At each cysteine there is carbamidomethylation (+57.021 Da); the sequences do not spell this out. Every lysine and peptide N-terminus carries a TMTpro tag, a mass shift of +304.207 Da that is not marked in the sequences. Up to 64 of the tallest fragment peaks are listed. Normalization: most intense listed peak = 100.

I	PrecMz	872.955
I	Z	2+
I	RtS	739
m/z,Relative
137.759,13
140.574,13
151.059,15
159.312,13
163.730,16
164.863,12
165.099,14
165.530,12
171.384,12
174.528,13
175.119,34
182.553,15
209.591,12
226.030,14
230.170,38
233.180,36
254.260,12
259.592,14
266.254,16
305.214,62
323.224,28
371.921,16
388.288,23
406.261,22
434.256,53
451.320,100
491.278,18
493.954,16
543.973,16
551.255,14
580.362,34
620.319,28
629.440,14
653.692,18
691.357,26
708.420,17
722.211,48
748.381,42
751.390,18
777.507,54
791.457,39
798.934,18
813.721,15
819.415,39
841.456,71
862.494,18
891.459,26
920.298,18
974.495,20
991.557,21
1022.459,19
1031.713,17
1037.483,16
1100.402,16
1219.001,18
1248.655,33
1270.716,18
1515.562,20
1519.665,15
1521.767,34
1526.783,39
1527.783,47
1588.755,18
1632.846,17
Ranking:
1) EGEAGAAM[+15.9949]QEK (firm, 99%)
Modified residues: oxidation on M8
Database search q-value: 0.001
Species: Rattus norvegicus
Matched peaks: [(451.320, "y1"), (305.214, "intact tag"), (434.256, "b1"), (748.381, "b5"), (819.415, "b6"), (791.457, "y4-CH4SO"), (580.362, "y2"), (620.319, "b3"), (691.357, "b4"), (406.261, "a1"), (491.278, "b2"), (862.494, "y5-CH4SO"), (708.420, "y3"), (1037.483, "b8")]

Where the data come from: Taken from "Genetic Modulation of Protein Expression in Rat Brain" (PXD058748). Sample from Rattus norvegicus. Sample details: material: whole brain. Enzyme used for proteolysis: trypsin. Instrument and fragmentation method: Orbitrap Fusion, HCD.